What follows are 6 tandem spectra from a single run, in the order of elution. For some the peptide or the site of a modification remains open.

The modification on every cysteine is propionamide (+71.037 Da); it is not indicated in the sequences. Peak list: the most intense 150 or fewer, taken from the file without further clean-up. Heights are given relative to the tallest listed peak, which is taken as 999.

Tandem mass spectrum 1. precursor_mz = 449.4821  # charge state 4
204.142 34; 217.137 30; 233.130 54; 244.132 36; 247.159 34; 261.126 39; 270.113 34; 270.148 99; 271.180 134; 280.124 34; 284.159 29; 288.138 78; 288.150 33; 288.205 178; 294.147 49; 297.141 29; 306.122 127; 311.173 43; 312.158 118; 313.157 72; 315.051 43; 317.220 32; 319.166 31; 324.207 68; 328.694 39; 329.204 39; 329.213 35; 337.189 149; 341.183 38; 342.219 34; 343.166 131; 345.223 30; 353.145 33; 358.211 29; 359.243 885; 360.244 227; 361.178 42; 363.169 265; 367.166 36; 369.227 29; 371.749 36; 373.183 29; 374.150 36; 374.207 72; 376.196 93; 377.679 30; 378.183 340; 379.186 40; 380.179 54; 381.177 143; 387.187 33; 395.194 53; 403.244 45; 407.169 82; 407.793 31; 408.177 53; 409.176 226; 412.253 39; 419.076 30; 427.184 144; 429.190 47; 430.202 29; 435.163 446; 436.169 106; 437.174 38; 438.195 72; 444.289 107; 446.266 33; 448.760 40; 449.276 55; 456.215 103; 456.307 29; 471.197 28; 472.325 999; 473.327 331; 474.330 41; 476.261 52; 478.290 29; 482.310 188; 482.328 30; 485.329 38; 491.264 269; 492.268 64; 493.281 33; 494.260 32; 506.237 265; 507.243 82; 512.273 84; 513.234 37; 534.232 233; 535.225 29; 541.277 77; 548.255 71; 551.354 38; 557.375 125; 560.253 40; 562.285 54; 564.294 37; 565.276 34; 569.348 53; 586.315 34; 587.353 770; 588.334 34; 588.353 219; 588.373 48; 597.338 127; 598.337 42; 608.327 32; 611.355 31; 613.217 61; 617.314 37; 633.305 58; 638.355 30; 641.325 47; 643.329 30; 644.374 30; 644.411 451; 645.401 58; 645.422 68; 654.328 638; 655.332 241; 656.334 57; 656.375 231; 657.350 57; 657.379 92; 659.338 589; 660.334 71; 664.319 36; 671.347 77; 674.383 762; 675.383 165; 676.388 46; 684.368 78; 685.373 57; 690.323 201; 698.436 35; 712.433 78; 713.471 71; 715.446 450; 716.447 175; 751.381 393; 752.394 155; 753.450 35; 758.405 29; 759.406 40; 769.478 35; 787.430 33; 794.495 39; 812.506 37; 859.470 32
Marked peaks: y3 +DGK (319.17) | y5 +DK (562.29) | y6 +P (659.34) | y7 +V (758.41) | b3 +(pyro)-EGH (306.12) | b4 +E (435.16) | b5 +V (534.23) | b6 +V (633.31) | b7 +G (690.32) | b12^2+ (617.31) | y6-H2O (641.33) | a4 (407.17) | a5 (506.24) | b4 isotope (436.17) | b4 2nd isotope (437.17) | a5 isotope (507.24)
Best candidate: (pyro)-EGHEVVGVFTVPDKDGK - 40%

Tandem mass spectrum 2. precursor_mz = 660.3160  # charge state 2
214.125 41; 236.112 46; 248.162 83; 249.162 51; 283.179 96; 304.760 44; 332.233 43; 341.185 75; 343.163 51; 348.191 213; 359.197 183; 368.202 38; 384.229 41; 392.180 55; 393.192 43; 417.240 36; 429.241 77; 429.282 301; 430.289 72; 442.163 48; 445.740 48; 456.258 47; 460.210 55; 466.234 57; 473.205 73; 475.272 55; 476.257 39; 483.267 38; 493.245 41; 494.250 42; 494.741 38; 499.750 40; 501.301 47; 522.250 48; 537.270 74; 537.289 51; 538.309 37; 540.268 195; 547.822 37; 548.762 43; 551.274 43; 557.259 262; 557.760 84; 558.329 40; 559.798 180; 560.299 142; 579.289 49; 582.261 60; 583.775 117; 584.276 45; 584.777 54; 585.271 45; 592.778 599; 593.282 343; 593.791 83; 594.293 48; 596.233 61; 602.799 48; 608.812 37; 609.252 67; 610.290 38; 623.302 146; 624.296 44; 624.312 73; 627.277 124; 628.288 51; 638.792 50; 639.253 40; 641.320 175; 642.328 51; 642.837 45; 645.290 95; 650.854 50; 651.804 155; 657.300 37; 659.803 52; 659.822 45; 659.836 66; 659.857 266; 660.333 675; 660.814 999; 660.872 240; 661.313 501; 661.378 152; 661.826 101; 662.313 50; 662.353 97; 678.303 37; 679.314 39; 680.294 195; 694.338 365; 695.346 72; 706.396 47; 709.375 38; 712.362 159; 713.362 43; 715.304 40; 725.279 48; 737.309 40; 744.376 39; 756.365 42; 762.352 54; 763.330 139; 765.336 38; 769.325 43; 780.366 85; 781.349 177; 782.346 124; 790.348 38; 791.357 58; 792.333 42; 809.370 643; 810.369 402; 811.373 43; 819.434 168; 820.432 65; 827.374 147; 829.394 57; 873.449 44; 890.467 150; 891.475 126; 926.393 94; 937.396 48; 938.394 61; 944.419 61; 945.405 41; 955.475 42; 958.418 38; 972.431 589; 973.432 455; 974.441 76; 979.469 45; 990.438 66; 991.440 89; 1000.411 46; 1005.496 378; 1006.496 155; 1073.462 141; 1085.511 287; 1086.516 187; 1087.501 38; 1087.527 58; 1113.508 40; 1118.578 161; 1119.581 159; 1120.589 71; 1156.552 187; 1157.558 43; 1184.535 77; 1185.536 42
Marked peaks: y2 +TK (248.16) | y4 +YE (540.27) | y5 +T(-h2o) (623.30) | y6 +A (694.34) | y7 +D (809.37) | y8 +Y (972.43) | y9 +L (1085.51) | y10 +A (1156.55) | b3 +YAL (348.19) | b7 (780.37) | y3-H2O (359.20) | y4-H2O (522.25) | y7-H2O (791.36) | y7-NH3 (792.33) | b4-H2O (493.25) | b6-H2O (679.31) | b7-H2O (762.35) | p-NH3^2+ (651.80) | internal-LYD (392.18) | y6 isotope (695.35) | y7 isotope (810.37) | y7 2nd isotope (811.37) | y8 isotope (973.43) | y8 2nd isotope (974.44) | y9 isotope (1086.52) | y9 2nd isotope (1087.53) | y10 isotope (1157.56)
Best candidate: YALYDAT(-h2o)YETK - 70%; alternatively YALYD(-h2o)ATYETK - 15%; alternatively YALYDATYE(-h2o)TK - 5%
Localization is not certain.

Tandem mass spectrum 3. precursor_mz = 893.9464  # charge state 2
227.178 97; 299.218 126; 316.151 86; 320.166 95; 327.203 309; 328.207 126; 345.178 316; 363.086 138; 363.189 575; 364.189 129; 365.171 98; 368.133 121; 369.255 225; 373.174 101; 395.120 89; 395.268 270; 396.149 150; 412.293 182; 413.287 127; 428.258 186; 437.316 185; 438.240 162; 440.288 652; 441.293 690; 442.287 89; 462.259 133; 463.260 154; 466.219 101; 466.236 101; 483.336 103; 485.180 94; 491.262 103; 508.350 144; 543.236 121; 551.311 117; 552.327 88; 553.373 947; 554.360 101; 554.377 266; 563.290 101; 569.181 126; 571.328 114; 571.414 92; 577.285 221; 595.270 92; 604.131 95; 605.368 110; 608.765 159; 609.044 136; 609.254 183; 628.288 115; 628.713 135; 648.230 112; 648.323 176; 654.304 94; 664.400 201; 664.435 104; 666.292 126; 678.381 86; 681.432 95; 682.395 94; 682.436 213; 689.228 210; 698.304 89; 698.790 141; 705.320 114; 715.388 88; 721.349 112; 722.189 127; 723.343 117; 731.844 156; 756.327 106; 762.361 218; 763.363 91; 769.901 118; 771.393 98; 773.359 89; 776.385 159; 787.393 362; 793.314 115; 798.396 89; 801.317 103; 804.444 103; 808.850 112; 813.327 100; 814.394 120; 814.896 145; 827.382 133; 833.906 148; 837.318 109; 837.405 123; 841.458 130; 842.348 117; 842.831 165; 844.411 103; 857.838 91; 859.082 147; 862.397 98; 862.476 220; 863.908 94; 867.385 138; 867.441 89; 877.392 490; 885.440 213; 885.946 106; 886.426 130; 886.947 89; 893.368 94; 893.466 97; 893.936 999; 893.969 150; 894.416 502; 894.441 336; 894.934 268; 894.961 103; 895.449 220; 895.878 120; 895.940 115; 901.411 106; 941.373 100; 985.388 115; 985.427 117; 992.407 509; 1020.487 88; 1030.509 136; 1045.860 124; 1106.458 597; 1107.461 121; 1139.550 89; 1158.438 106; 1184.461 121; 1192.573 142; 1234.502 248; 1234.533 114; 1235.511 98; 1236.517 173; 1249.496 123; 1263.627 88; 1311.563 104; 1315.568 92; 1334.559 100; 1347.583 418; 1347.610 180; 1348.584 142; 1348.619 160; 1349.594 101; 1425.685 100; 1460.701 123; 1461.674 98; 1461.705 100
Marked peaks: y3 +ESK (363.19) | y4 +V (462.26) | y5 +D (577.29) | y6 +A (648.32) | y7 +N (762.36) | y8 +N(deam) (877.39) | y10 +ND (1106.46) | y11 +Q (1234.53) | y12 +L (1347.61) | y13 +L (1460.70) | y14^2+ +L (787.39) | b4 (327.20) | b5 +L (440.29) | b6 +L (553.37) | b7 +Q (681.43) | y3-H2O (345.18) | y11-H2O^2+ (608.77) | y11-NH3^2+ (609.25) | y15-NH3^2+ (814.39) | b7-NH3 (664.40) | a5 (412.29) | p-NH3^2+ (885.44) | internal-VES (316.15) | b4 isotope (328.21) | y3 isotope (364.19) | b6 isotope (554.38) | y7 isotope (763.36) | y15-NH3^2+ isotope (814.90) | p-NH3^2+ isotope (885.95) | y10 isotope (1107.46) | y12 isotope (1348.62) | y13 isotope (1461.71)
Best candidate: AAALLLQNDN(deam)NADVESK - 85%; alternatively AAALLLQNDNN(deam)ADVESK - 10%
Localization is not certain.
Share of listed intensity explained: 31% | Source protein: Ankyrin-3 (ANK3, Q12955) | Order taken from the database: N8-D9, E15-K17

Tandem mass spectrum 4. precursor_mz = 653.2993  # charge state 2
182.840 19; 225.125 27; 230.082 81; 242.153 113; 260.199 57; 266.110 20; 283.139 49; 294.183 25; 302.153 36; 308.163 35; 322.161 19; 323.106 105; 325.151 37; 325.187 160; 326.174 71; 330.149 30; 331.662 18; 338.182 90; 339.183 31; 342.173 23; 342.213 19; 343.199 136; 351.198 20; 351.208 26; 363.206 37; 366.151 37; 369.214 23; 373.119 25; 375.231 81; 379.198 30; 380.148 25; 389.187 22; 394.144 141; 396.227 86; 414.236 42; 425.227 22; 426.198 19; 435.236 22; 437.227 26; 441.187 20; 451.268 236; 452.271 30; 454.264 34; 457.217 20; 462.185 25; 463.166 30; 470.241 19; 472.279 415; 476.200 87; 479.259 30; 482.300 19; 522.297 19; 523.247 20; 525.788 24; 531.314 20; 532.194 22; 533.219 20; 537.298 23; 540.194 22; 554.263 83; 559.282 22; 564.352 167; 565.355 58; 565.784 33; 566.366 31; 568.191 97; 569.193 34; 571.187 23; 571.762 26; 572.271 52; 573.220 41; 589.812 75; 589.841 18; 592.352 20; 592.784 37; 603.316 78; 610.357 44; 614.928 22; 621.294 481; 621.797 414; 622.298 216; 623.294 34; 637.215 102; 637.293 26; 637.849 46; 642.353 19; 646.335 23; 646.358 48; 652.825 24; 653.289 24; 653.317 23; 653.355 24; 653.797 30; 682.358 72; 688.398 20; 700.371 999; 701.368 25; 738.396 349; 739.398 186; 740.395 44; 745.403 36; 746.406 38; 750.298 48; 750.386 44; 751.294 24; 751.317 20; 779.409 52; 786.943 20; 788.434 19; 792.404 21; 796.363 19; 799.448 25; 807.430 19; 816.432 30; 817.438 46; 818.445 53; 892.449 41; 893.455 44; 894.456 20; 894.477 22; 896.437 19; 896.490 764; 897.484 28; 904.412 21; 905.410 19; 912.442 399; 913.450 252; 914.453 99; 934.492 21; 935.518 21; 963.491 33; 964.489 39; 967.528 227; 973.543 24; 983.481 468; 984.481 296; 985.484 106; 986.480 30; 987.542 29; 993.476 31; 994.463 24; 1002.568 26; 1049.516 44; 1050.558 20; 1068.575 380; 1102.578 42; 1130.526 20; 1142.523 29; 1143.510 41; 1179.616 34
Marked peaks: none made
Best candidate: none found

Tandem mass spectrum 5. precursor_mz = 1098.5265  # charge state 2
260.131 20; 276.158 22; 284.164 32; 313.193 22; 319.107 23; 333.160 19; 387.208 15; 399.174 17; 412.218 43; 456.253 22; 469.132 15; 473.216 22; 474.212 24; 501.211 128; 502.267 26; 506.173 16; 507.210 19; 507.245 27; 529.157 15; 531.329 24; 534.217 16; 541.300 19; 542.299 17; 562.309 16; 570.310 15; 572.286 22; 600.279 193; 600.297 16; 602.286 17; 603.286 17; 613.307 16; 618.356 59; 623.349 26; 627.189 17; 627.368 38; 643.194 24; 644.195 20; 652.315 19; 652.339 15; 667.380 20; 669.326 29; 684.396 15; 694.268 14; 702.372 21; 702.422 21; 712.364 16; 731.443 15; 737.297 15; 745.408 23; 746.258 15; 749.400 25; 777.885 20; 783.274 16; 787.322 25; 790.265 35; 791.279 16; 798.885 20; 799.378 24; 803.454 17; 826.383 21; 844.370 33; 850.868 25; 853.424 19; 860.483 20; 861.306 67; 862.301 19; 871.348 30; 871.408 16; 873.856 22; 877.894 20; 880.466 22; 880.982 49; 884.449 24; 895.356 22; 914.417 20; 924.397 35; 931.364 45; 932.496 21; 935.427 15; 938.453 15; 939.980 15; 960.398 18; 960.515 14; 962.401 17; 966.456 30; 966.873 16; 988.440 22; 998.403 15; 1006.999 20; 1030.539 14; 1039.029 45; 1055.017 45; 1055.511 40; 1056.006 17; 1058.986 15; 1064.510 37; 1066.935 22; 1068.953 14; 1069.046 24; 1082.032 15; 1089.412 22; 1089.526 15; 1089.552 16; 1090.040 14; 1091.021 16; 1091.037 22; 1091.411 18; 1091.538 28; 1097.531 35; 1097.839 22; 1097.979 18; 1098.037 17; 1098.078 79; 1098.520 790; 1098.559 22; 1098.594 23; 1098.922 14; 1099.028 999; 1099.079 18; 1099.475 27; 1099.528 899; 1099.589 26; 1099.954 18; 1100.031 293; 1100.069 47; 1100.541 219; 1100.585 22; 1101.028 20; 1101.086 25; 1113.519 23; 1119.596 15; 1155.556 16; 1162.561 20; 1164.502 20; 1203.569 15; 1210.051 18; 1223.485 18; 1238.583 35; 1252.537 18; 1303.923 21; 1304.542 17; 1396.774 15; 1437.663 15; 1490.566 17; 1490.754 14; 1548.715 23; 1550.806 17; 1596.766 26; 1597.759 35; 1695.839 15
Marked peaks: y4 (531.33) | y5 +S (618.36) | y6 +I (731.44) | y7 +E (860.48) | y13 (1596.77) | y13^2+ (798.89) | y14 +V (1695.84) | b5 (501.21) | b6 +V (600.28) | b9 +SED (931.36) | b11 +EY (1223.49) | y9-NH3 (1119.60) | a5 (473.22) | a6 (572.29) | p-H2O^2+ (1089.53) | p^2+ (1098.52) | y13 isotope (1597.76)
Best candidate: (pyro)-EGQGFVSEDEYLEISDIKR - 40%

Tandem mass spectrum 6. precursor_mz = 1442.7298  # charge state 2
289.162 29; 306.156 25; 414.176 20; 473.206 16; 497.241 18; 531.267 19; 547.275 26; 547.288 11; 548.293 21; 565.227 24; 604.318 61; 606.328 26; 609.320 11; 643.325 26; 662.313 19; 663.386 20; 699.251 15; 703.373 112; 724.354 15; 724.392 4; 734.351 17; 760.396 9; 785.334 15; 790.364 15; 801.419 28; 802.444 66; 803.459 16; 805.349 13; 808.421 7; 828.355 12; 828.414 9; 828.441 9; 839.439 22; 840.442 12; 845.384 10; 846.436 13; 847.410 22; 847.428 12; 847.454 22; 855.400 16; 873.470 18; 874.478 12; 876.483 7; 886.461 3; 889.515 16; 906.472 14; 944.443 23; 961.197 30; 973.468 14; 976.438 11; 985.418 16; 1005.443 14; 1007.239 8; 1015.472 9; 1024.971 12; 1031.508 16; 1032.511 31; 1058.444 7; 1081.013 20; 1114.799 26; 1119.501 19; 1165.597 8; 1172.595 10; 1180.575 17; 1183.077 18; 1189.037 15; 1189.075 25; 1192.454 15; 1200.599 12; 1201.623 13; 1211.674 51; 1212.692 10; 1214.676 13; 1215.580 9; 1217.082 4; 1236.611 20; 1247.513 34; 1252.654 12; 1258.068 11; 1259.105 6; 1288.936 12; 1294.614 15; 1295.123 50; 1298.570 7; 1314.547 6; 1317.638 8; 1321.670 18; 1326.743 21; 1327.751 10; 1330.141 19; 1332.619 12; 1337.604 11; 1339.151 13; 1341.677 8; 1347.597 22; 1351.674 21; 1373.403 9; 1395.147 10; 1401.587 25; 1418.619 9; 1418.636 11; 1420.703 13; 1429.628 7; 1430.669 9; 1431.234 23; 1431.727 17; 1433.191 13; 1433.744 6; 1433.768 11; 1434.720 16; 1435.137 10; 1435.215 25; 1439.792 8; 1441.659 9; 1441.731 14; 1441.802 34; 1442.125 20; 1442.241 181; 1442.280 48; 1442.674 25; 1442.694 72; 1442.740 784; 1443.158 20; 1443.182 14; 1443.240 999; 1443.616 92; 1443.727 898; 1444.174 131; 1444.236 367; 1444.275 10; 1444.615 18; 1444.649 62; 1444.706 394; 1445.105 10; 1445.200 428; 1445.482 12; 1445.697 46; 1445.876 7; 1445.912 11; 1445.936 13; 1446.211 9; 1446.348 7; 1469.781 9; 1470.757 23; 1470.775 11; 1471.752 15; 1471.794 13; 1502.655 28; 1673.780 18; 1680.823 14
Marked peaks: y6 (547.29) | y8 +VG (703.37) | y9 +V (802.44) | y10 +A (873.47) | y13 +PQI (1211.67) | y15 +DL (1439.79) | b6 (662.31) | b8 +AI (846.44) | b10 +GQ (1031.51) | b13 +N(deam)AD (1332.62) | b16 +LDL (1673.78) | b8-H2O (828.41) | p-H2O^2+ (1433.74) | p^2+ (1442.74) | y10 isotope (874.48) | p^2+ isotope (1443.24)
Best candidate: LQDAFSAIGQN(deam)ADLDLPQIAVVGGQSAGK - 65%; alternatively LQDAFSAIGQ(deam)NADLDLPQIAVVGGQSAGK - 15%; alternatively LQDAFSAIGQNADLDLPQIAVVGGQSAGK isolated at M+1 - 5%
Source protein: Dynamin-1 (DNM1, Q05193)

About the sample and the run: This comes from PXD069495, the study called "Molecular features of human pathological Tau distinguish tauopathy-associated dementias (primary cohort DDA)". The sample material stems from Homo sapiens. The digestion used trypsin. The instrument in this experiment was timsTOF Pro.